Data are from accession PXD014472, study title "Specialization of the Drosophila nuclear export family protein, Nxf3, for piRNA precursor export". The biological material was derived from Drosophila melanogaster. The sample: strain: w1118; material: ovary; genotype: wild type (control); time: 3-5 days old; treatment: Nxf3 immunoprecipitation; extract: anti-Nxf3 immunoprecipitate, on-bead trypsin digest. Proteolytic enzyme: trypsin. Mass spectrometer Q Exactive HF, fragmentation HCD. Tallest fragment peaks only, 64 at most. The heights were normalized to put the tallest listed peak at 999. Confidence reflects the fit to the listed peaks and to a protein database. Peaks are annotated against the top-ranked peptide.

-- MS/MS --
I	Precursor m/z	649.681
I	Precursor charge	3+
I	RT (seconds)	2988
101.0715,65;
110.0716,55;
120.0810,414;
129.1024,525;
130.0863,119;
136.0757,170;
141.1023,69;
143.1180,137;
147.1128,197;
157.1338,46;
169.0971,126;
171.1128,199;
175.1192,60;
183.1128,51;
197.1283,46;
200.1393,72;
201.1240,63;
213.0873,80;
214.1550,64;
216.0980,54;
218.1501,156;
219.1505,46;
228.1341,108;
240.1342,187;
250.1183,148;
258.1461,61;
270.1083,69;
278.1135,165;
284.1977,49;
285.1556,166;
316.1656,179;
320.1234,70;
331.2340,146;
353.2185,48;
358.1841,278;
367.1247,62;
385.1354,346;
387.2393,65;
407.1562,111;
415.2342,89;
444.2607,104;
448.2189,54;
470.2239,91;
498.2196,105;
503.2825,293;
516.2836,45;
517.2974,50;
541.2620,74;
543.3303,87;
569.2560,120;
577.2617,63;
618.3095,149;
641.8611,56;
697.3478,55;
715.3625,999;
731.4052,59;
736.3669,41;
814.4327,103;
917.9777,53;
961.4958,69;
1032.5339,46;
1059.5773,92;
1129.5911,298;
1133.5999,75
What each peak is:
y1 +K 147.1128
y2 +A 218.1501
y3 +L 331.2340
y5 +GD 503.2825
y6 +D 618.3095
y7 +P 715.3625
y7²⁺ 358.1841
y8 +V 814.4327
y9 +F 961.4958
y10 +A 1032.5339
y11 +P 1129.5911
b2 +IG 171.1128
b3 +I 284.1977
b10 1133.5999
y1-H2O 129.1024
y1-NH3 130.0863
y2-H2O 200.1393
y2-NH3 201.1240
y7-H2O 697.3478
a2 143.1180
int(PA-CO) 141.1023
int(PA) 169.0971
int(VP) 197.1283
int(PD) 213.0873
int(IN) 228.1341
int(EK-H2O) 240.1342
int(NY-CO) 250.1183
int(EK) 258.1461
int(PDG) 270.1083
int(NY) 278.1135
int(GIN) 285.1556
int(PAF) 316.1656
int(PDGD) 385.1354
int(NYE) 407.1562
int(PAFV) 415.2342
int(KPAF) 444.2607
int(GINY) 448.2189
int(PDGDL) 498.2196
int(PDGDLA) 569.2560
Imm-F 120.0810
Imm-Y 136.0757
Proposed peptides:
- IGINYEKPAFVPDGDLAK, very high, 99%
Elemental formula: C90H139N21O27 | Bond coverage: 12 of 17 | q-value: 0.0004 | Source protein: Tubulin alpha-4 chain (alphaTub67C, P06606) | Species: Drosophila melanogaster | Order taken from the database: I1-G2, N4-K7, G14-D15